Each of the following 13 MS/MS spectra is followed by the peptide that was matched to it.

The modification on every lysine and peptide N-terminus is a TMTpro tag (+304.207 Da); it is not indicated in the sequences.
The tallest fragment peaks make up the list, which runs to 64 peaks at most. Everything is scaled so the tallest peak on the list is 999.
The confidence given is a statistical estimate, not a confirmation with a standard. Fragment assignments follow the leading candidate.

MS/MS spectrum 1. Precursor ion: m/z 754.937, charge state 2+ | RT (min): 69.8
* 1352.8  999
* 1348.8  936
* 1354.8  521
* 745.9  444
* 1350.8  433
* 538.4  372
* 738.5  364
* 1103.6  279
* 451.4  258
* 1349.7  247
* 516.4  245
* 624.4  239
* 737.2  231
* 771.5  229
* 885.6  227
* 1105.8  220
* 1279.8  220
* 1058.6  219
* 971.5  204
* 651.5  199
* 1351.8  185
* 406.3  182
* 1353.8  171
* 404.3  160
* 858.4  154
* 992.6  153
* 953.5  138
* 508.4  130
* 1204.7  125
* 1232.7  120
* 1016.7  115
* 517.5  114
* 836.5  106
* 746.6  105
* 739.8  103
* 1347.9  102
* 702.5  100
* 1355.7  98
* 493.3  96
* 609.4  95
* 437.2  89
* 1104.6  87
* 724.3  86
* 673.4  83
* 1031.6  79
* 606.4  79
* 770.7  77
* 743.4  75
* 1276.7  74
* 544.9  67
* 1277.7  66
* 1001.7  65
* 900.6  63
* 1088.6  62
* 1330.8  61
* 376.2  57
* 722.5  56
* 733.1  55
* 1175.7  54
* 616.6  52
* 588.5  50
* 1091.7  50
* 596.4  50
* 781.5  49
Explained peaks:
m/z 451.4: y1
m/z 538.4: y2
m/z 651.5: y3
m/z 738.5: y4
m/z 885.6: y5
m/z 1016.7: y6
m/z 1103.6: y7
m/z 406.3: b1
m/z 493.3: b2
m/z 624.4: b3
m/z 771.5: b4
m/z 858.4: b5
m/z 971.5: b6
m/z 1058.6: b7
m/z 606.4: b3-H2O
m/z 953.5: b6-H2O
m/z 596.4: a3
m/z 743.4: a4
m/z 745.9: parent-H2O++
m/z 1104.6: y7 isotope
Peptide: TSMFSLSK
Confidence: very high
Lower-ranked matches: nothing close
Protein: Ankyrin 2, isoform U (Ank2, M9MRX4) | Stretches of unproven order: none

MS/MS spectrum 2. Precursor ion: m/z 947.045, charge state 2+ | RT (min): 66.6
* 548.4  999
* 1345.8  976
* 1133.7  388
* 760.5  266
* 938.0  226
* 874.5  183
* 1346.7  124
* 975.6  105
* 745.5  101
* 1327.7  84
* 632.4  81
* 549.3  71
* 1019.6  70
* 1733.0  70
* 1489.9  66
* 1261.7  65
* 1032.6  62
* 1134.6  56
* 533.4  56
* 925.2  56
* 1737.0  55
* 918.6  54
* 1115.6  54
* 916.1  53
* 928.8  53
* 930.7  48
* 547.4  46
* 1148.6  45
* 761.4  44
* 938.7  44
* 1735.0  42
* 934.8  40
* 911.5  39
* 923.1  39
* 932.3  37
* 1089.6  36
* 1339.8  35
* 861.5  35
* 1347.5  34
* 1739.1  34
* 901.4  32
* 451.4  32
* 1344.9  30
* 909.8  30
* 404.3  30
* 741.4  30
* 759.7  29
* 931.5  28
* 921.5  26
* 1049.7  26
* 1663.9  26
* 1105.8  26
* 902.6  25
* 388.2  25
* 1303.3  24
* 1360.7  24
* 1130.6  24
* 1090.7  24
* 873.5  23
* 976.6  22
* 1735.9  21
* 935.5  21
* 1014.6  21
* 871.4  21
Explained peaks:
m/z 451.4: y1
m/z 548.4: y2
m/z 760.5: y4
m/z 861.5: y5
m/z 918.6: y6
m/z 1019.6: y7
m/z 1148.6: y8
m/z 1261.7: y9
m/z 1360.7: y10
m/z 1489.9: y11
m/z 404.3: b1
m/z 533.4: b2
m/z 632.4: b3
m/z 745.5: b4
m/z 874.5: b5
m/z 975.6: b6
m/z 1032.6: b7
m/z 1133.7: b8
m/z 1345.8: b10
m/z 1130.6: y8-H2O
m/z 1014.6: b7-H2O
m/z 1115.6: b8-H2O
m/z 1327.7: b10-H2O
m/z 1105.8: a8
m/z 938.0: parent-H2O++
m/z 549.3: y2 isotope
m/z 761.4: y4 isotope
m/z 976.6: b6 isotope
m/z 1134.6: b8 isotope
m/z 1346.7: b10 isotope
Peptide: VEVLETGTPDPK
Confidence: very high
Lower-ranked matches: nothing close
Stretches of unproven order: P9-D10

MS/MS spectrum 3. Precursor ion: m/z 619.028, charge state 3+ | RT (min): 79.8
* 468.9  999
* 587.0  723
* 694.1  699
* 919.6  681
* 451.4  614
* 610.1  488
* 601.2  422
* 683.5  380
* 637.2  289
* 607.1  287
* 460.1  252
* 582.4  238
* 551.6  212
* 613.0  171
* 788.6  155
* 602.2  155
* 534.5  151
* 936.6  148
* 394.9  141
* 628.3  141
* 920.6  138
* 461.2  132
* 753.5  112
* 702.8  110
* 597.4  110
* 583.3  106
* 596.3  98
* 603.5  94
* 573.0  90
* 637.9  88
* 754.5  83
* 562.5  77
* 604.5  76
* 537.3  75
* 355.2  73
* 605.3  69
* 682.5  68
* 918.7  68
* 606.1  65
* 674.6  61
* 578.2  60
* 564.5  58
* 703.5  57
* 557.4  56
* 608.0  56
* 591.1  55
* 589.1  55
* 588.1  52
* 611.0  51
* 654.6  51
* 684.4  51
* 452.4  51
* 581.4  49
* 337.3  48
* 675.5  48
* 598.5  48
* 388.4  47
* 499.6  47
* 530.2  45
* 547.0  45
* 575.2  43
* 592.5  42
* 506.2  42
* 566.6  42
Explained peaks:
m/z 451.4: y1
m/z 582.4: y2
m/z 683.5: y3
m/z 936.6: y6
m/z 468.9: y6++
m/z 534.5: y7++
m/z 562.5: b2
m/z 788.6: b4
m/z 919.6: b5
m/z 537.3: b7++
m/z 587.0: b8++
m/z 694.1: b10-H2O++
m/z 452.4: y1 isotope
m/z 583.3: y2 isotope
m/z 684.4: y3 isotope
m/z 920.6: b5 isotope
Peptide: EQLLMPGVTMK
Confidence: very high
Lower-ranked matches: nothing close
Protein: Larval serum protein 1 beta chain (Lsp1beta, P11996) | Stretches of unproven order: E1-Q2, P6-G7

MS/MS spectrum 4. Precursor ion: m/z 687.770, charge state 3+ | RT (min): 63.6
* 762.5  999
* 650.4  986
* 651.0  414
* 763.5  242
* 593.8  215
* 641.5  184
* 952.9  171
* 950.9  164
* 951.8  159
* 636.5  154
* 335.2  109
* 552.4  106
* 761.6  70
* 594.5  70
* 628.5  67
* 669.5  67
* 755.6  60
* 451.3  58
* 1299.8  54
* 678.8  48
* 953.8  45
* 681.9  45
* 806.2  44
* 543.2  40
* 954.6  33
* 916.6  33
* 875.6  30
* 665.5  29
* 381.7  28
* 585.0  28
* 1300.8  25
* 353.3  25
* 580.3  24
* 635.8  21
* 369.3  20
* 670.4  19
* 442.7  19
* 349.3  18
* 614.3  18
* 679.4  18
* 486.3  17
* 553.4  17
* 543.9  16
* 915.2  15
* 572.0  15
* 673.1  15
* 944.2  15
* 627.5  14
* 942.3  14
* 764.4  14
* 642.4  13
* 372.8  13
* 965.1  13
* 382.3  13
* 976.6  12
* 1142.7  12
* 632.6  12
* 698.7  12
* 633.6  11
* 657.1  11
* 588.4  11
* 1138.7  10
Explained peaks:
m/z 451.3: y1
m/z 552.4: y2
m/z 665.5: y3
m/z 762.5: y4
m/z 381.7: y4++
m/z 875.6: y5
m/z 593.8: b5++
m/z 1299.8: b6
m/z 650.4: b6++
m/z 755.6: b8++
m/z 806.2: b9++
m/z 585.0: b5-H2O++
m/z 641.5: b6-H2O++
m/z 681.9: parent-H2O+++
m/z 553.4: y2 isotope
m/z 763.5: y4 isotope
m/z 1300.8: b6 isotope
Peptide: KFSNTIPITK
Confidence: very high
Lower-ranked matches: nothing close
Stretches of unproven order: K1-T5

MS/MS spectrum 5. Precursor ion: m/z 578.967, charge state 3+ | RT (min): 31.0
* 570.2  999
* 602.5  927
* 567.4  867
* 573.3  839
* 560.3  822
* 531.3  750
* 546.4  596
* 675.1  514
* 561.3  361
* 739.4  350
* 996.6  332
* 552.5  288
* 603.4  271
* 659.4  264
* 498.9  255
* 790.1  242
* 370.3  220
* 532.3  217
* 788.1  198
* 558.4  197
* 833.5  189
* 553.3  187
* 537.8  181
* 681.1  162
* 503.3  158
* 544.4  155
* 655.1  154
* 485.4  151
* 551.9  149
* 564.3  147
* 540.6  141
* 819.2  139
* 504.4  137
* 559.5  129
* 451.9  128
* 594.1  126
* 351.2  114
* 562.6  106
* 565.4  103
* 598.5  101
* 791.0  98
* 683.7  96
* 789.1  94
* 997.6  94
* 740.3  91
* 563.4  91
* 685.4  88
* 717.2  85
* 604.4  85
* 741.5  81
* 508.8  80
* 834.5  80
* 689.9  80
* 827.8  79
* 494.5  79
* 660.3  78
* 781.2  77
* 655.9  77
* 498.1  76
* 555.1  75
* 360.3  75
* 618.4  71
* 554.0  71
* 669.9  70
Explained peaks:
m/z 531.3: y5
m/z 739.4: y7
m/z 370.3: y7++
m/z 451.9: y8++
m/z 508.8: y9++
m/z 618.4: b3
m/z 360.3: b4++
m/z 833.5: b5
m/z 996.6: b6
m/z 498.9: b6++
m/z 567.4: b7++
m/z 781.2: b12++
m/z 558.4: b7-H2O++
m/z 602.5: y6 or b8++
m/z 573.3: parent-H2O+++
m/z 532.3: y5 isotope
m/z 740.3: y7 isotope
m/z 834.5: b5 isotope
m/z 997.6: b6 isotope
Peptide: AQNTNYHAPTSAR
Confidence: very high
Lower-ranked matches: nothing close
Protein: Protein ROP (Rop, Q07327) | Stretches of unproven order: A1-N3, P9-A12

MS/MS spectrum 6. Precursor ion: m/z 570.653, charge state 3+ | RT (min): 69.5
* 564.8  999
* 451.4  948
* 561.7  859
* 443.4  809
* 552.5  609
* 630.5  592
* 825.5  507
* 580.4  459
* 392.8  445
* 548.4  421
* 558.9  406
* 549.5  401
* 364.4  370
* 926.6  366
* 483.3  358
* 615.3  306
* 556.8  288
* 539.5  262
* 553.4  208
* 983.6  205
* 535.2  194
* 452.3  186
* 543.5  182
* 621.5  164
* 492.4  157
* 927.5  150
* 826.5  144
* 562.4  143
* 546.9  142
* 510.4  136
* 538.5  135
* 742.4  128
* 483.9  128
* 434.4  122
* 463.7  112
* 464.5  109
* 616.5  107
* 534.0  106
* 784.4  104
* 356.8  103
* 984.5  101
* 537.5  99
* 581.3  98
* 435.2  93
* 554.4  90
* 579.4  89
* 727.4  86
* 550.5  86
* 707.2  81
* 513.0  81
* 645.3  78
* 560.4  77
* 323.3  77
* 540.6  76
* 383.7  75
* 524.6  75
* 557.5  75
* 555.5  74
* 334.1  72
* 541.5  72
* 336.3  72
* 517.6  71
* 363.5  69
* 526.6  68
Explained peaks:
m/z 451.4: y1
m/z 580.4: y2
m/z 727.4: y3
m/z 364.4: y3++
m/z 784.4: y4
m/z 392.8: y4++
m/z 443.4: y5++
m/z 548.4: y7++
m/z 615.3: b2
m/z 825.5: b4
m/z 926.6: b5
m/z 463.7: b5++
m/z 983.6: b6
m/z 492.4: b6++
m/z 630.5: b8++
m/z 562.4: y2-H2O
m/z 383.7: y4-H2O++
m/z 539.5: y7-H2O++
m/z 483.3: b6-H2O++
m/z 556.8: b7-H2O++
m/z 434.4: y5-H2O++ or y1-NH3
m/z 564.8: parent-H2O+++
m/z 581.3: y2 isotope
m/z 616.5: b2 isotope
m/z 826.5: b4 isotope
m/z 927.5: b5 isotope
m/z 984.5: b6 isotope
Peptide: FYPLTGM(ox)EK
Confidence: very high
Lower-ranked matches: nothing close
Protein: Arginine kinase 1 (Argk1, P48610) | Stretches of unproven order: F1-Y2, P3-L4

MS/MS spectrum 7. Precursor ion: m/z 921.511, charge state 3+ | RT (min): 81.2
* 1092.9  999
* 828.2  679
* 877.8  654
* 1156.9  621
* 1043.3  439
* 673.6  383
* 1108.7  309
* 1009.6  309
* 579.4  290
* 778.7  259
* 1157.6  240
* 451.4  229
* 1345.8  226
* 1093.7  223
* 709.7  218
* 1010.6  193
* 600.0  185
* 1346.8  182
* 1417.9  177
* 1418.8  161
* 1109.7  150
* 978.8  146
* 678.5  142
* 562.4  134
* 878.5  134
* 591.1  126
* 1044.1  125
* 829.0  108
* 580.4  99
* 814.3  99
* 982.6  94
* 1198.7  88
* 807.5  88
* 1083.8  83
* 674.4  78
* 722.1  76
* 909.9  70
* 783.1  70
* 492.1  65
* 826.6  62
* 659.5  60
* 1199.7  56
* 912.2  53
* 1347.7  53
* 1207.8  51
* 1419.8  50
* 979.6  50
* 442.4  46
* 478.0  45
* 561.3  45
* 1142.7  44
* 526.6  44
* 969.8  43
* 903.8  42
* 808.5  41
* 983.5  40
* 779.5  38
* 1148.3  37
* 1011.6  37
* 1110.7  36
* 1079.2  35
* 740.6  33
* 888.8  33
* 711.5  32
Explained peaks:
m/z 451.4: y1
m/z 579.4: y2
m/z 678.5: y3
m/z 807.5: y4
m/z 1009.6: y6
m/z 1108.7: y7
m/z 1207.8: y8
m/z 1417.9: y10
m/z 709.7: y10++
m/z 783.1: y11++
m/z 711.5: b4
m/z 826.6: b5
m/z 442.4: b6++
m/z 982.6: b7
m/z 1198.7: b9
m/z 600.0: b9++
m/z 1345.8: b10
m/z 673.6: b10++
m/z 722.1: b11++
m/z 778.7: b12++
m/z 828.2: b13++
m/z 877.8: b14++
m/z 978.8: b16++
m/z 1043.3: b17++
m/z 1092.9: b18++
m/z 1156.9: b19++
m/z 561.3: y2-H2O
m/z 562.4: y2-NH3
m/z 912.2: b15-H2O++
m/z 983.5: b7 isotope
m/z 1010.6: y6 isotope
m/z 1109.7: y7 isotope
m/z 1199.7: b9 isotope
m/z 1346.8: b10 isotope
m/z 1418.8: y10 isotope
Peptide: GHVIDGVSEFPLVVSDEVQK
Confidence: very high
Lower-ranked matches: nothing close
Stretches of unproven order: G1-I4, S8-E9, S15-D16

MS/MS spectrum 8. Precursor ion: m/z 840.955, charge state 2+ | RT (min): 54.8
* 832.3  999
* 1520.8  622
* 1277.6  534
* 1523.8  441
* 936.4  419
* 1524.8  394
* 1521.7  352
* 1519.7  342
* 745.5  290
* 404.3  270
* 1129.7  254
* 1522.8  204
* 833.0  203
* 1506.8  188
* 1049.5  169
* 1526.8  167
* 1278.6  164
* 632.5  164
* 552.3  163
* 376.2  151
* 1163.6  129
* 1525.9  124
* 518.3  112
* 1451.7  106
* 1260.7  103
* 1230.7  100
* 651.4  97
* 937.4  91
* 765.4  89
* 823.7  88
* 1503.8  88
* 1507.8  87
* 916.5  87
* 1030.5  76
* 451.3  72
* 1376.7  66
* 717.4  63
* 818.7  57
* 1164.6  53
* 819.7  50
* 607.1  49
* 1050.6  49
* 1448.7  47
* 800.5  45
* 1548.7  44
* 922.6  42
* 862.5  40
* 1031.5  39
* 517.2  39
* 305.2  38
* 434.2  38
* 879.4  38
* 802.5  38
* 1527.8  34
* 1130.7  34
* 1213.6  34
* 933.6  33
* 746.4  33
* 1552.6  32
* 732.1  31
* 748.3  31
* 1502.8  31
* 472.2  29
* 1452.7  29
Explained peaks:
m/z 451.3: y3
m/z 552.3: y4
m/z 651.4: y5
m/z 765.4: y6
m/z 879.4: y7
m/z 936.4: y8
m/z 1049.5: y9
m/z 1163.6: y10
m/z 1277.6: y11
m/z 404.3: b1
m/z 518.3: b2
m/z 632.5: b3
m/z 745.5: b4
m/z 802.5: b5
m/z 916.5: b6
m/z 1030.5: b7
m/z 1129.7: b8
m/z 1230.7: b9
m/z 1506.8: b11
m/z 434.2: y3-NH3
m/z 748.3: y6-NH3
m/z 862.5: y7-NH3
m/z 1260.7: y11-NH3
m/z 1213.6: b9-NH3
m/z 376.2: a1
m/z 717.4: a4
m/z 832.3: parent-H2O++
m/z 746.4: b4 isotope
m/z 937.4: y8 isotope
m/z 1050.6: y9 isotope
m/z 1130.7: b8 isotope
m/z 1164.6: y10 isotope
m/z 1278.6: y11 isotope
m/z 1507.8: b11 isotope
Peptide: VNNLGNNVTFER
Confidence: very high
Lower-ranked matches: nothing close
Protein: Large ribosomal subunit protein eL22 (RpL22, P50887) | Stretches of unproven order: F10-E11

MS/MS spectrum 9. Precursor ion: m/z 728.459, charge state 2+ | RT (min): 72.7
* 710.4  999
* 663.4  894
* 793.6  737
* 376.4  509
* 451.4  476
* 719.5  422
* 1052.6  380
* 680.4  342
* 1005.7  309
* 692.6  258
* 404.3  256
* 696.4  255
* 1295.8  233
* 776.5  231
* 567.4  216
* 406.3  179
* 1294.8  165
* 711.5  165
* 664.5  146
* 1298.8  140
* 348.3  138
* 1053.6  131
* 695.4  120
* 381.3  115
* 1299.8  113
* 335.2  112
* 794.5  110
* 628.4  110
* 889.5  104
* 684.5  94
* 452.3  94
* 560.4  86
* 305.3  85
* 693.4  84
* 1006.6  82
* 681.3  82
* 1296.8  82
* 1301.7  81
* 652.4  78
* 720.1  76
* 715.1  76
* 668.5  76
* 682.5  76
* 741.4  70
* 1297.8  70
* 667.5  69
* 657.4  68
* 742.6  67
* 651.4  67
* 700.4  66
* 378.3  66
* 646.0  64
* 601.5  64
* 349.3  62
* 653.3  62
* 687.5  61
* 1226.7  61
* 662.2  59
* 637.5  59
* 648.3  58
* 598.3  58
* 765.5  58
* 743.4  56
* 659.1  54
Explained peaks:
m/z 451.4: y1
m/z 663.4: y3
m/z 776.5: y4
m/z 889.5: y5
m/z 1052.6: y6
m/z 404.3: b1
m/z 567.4: b2
m/z 680.4: b3
m/z 793.6: b4
m/z 1005.7: b6
m/z 376.4: a1
m/z 652.4: a3
m/z 765.5: a4
m/z 719.5: parent-H2O++
m/z 452.3: y1 isotope
m/z 664.5: y3 isotope
m/z 681.3: b3 isotope
m/z 794.5: b4 isotope
m/z 1006.6: b6 isotope
m/z 1053.6: y6 isotope
Peptide: VYLLPDK
Confidence: high
Lower-ranked matches: nothing close
Stretches of unproven order: P5-D6

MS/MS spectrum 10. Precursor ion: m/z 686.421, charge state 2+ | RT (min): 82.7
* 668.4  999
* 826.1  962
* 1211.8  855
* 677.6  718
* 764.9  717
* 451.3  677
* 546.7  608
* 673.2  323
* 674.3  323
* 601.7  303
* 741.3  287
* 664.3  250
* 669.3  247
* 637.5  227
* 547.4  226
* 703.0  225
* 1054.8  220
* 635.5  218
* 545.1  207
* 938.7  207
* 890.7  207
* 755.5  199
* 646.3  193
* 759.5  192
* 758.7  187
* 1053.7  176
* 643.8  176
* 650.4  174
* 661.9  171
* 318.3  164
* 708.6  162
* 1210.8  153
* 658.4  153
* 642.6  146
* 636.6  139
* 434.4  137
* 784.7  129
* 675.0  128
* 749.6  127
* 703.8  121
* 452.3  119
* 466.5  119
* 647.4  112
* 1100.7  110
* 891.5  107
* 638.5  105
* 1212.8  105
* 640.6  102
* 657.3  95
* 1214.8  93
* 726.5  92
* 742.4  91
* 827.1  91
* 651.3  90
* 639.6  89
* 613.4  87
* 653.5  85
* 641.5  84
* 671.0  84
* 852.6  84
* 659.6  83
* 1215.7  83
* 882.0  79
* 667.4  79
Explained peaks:
m/z 613.4: y5
m/z 726.5: y6
m/z 938.7: y8
m/z 434.4: b1
m/z 547.4: b2
m/z 646.3: b3
m/z 759.5: b4
m/z 890.7: b5
m/z 1100.7: b7
m/z 677.6: parent-H2O++
Peptide: ELVLMPLPR
Confidence: high
Lower-ranked matches: nothing close
Protein: Terribly reduced optic lobes, isoform BD (trol, A0ACD4DAU3) | Stretches of unproven order: P6-L7, P8-R9

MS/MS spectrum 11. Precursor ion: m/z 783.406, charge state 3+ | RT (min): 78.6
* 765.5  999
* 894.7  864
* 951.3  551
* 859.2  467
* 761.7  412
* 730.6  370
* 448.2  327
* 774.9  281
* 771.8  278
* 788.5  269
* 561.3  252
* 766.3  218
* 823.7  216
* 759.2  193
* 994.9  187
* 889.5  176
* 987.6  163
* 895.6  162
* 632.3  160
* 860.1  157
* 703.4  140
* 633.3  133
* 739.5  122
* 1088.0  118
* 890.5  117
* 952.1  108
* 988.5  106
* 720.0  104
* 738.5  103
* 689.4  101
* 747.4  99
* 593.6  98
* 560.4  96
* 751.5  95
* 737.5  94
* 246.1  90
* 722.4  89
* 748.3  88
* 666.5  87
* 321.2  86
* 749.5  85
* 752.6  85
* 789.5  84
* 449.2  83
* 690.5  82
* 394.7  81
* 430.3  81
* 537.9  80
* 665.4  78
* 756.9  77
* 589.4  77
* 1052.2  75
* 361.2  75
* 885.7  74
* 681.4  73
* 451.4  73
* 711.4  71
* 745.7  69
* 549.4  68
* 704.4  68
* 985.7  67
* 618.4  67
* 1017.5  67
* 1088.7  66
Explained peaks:
m/z 246.1: y2
m/z 361.2: y3
m/z 448.2: y4
m/z 561.3: y5
m/z 632.3: y6
m/z 703.4: y7
m/z 889.5: y9
m/z 1017.5: y10
m/z 681.4: y13++
m/z 745.7: y14++
m/z 618.4: b3
m/z 689.4: b4
m/z 788.5: b5
m/z 987.6: b7
m/z 666.5: b10++
m/z 730.6: b11++
m/z 759.2: b12++
m/z 823.7: b13++
m/z 859.2: b14++
m/z 894.7: b15++
m/z 951.3: b16++
m/z 1052.2: b18++
m/z 985.7: b17-H2O++
m/z 449.2: y4 isotope
m/z 704.4: y7 isotope
m/z 789.5: b5 isotope
m/z 890.5: y9 isotope
m/z 988.5: b7 isotope
Peptide: LEAAVAQSEQQGEAALSDAR
Confidence: very high
Lower-ranked matches: nothing close
Stretches of unproven order: L1-A3, S8-Q10, A19-R20

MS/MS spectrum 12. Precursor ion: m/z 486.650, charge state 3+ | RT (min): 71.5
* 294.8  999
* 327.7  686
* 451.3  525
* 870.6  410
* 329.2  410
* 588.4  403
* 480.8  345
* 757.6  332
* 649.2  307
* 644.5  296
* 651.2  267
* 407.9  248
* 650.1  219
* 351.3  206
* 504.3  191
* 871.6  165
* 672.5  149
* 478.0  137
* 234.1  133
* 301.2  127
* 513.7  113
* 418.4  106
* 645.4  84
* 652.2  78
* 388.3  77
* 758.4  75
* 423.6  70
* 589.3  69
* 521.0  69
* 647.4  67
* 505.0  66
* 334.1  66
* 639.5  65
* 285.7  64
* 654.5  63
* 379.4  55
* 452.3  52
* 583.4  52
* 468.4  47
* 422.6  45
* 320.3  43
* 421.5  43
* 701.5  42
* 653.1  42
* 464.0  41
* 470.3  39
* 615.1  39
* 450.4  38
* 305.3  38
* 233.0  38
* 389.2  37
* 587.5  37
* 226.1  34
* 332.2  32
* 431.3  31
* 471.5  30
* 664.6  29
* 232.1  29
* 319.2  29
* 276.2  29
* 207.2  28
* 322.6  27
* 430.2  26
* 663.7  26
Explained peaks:
m/z 451.3: y1
m/z 588.4: y2
m/z 294.8: y2++
m/z 701.5: y3
m/z 351.3: y3++
m/z 407.9: y4++
m/z 521.0: y6++
m/z 418.4: b1
m/z 644.5: b3
m/z 757.6: b4
m/z 870.6: b5
m/z 504.3: b6++
m/z 480.8: parent-H2O+++
m/z 452.3: y1 isotope
m/z 589.3: y2 isotope
m/z 645.4: b3 isotope
m/z 758.4: b4 isotope
m/z 871.6: b5 isotope
Peptide: LPELLHK
Confidence: high
Lower-ranked matches: nothing close
Stretches of unproven order: P2-E3

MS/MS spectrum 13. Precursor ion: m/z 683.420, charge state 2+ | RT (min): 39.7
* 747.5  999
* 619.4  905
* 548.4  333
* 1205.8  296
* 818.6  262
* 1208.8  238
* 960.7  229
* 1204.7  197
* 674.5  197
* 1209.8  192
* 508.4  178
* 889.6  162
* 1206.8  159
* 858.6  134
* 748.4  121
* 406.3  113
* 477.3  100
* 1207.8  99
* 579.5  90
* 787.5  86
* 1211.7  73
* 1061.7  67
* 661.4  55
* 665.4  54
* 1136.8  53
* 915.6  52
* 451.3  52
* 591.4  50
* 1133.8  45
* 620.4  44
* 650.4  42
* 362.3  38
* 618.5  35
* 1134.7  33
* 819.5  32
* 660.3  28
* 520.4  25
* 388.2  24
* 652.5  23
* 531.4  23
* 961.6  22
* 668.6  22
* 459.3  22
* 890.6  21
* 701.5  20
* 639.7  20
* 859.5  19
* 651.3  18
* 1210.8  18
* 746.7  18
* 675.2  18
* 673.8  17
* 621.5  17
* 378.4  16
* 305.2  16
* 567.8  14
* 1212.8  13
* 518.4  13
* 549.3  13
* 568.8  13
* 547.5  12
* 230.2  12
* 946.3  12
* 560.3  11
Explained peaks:
m/z 451.3: y1
m/z 508.4: y2
m/z 579.5: y3
m/z 650.4: y4
m/z 747.5: y5
m/z 818.6: y6
m/z 889.6: y7
m/z 960.7: y8
m/z 406.3: b1
m/z 477.3: b2
m/z 548.4: b3
m/z 619.4: b4
m/z 787.5: b6
m/z 858.6: b7
m/z 915.6: b8
m/z 459.3: b2-H2O
m/z 378.4: a1
m/z 520.4: a3
m/z 591.4: a4
m/z 674.5: parent-H2O++
m/z 549.3: b3 isotope
m/z 620.4: b4 isotope
m/z 651.3: y4 isotope
m/z 748.4: y5 isotope
m/z 819.5: y6 isotope
m/z 859.5: b7 isotope
m/z 890.6: y7 isotope
m/z 961.6: y8 isotope
Peptide: TAAAPAAGK
Confidence: very high
Lower-ranked matches: nothing close
Protein: IP17216p (RpL23a, A1A6X4) | Stretches of unproven order: none

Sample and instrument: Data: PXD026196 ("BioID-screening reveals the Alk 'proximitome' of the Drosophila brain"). Species sampled: Drosophila melanogaster. Streptavidin pull-down of biotinylated proteins from larval brains, on-bead LysC/trypsin digestion, TMTpro labelling, high-pH reversed-phase fractionation; nanoLC C18 on Orbitrap Fusion Lumos, data-dependent SPS-MS3 reporter quantitation. Sample details: material: larval brain; extract: streptavidin pull-down of biotinylated proteins. The proteins had been digested by trypsin. Instrument: Orbitrap Fusion Lumos (fragmentation by CID). Expect fragment mass errors of up to 0.5 m/z.